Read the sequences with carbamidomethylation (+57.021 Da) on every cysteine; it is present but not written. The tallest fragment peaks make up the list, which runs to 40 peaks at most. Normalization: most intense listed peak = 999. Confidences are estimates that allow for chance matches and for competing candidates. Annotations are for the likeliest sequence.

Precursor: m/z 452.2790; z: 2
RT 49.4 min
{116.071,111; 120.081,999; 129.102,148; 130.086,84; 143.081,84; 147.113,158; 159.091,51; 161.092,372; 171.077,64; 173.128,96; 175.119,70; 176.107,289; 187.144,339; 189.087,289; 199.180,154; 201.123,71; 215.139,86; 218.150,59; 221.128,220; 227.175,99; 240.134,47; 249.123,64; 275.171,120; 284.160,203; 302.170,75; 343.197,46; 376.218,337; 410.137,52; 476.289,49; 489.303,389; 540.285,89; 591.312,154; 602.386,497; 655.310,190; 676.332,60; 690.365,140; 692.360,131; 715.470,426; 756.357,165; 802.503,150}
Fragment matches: y1 +K = 147.113, y2 +A = 218.150, y3 +G = 275.171, y4 +T = 376.218, y5 +I = 489.303, y6 +L = 602.386, y7 +L = 715.470, y8 +S = 802.503, b2 +TS = 189.087, b3 +L = 302.170, y1-H2O = 129.102, y1-NH3 = 130.086, y2-NH3 = 201.123, b2-H2O = 171.077, b3-H2O = 284.160, a2 = 161.092, IT-CO internal = 187.144, LL-CO internal = 199.180, IT internal = 215.139, LL internal = 227.175, ITGA internal = 343.197
Best candidate: TSLLITGAK 0.99
Mods: none; Molecular formula: C40H74N10O13; Intensity explained: 58%; Cleavages seen: 8 of 8; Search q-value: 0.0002; Source protein: G domain-containing protein (AXG93_509s1460, A0A176WAI1); Protein's organism: Marchantia polymorpha; Precursor neutral mass: 902.543 Da

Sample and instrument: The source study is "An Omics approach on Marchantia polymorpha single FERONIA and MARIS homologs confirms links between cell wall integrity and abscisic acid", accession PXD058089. Derived from Marchantia polymorpha. Enzyme: trypsin. Run on Q Exactive Plus, fragmented with HCD.